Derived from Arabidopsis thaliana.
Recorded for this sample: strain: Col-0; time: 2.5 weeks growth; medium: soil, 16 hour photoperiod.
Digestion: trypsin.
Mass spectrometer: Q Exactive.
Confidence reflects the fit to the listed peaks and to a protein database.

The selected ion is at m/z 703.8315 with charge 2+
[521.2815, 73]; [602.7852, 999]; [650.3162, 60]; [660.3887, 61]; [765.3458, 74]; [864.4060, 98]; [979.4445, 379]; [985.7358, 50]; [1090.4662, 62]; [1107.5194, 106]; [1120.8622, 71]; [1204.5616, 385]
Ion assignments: 521.2815 = y4, 650.3162 = y5 +E, 765.3458 = y6 +D, 864.4060 = y7 +V, 979.4445 = y8 +D, 1107.5194 = y9 +Q, 1204.5616 = y10 +P, 602.7852 = y10++, 1090.4662 = y9-NH3
What it could be:
1. TTPQDVDESIC[Propionamide]K, probability 70%
Observed mass: 1405.648 Da